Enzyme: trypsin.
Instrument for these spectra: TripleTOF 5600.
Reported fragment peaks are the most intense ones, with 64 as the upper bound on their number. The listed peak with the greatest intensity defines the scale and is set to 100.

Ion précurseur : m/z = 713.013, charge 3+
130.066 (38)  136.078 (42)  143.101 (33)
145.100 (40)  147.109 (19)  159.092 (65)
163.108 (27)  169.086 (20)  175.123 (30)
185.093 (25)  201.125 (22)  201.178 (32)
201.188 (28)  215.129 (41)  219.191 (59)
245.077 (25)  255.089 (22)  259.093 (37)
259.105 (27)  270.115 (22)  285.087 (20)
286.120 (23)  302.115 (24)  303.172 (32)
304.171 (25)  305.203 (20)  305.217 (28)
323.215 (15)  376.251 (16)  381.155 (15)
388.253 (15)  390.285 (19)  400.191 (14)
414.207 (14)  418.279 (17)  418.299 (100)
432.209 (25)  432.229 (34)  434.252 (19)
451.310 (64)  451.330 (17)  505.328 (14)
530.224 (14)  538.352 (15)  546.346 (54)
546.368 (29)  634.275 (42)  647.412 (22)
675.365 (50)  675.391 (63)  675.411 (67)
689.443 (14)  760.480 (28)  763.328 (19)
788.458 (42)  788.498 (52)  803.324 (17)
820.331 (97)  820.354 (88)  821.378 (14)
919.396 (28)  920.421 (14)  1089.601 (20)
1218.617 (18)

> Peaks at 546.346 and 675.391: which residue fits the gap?
Delta = 129.045; match: glutamate (E) (residue mass 129.043).

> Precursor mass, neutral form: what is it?
The neutral mass is 2136.017 Da, from (m/z − 1.00728) × 3.

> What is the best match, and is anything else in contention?
[iTRAQ8plex]-LQEIWDEVGESDEQR
Reliability: 99%

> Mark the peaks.
W immonium	159.09
y2+	303.17
y3-H2O+	414.21
b1+	418.30
y3+	432.21
y4-NH3+	530.22
b2+	546.35
y5+	634.28
a3+	647.41
b3+	675.39
y6+	763.33
y7-NH3+	803.32
y7+	820.35
y8+	919.40
b6+	1089.60
b7+	1218.62

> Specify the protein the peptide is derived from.
65-kDa microtubule-associated protein (Ahy_B07g088720, A0A444YF82), residues 23 to 37.

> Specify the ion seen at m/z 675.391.
For m/z 675.391, the assignment is b3+: the first 3 residues (LQE), charge 1+.

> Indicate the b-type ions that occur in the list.
b1, b2, b3, b6 and b7.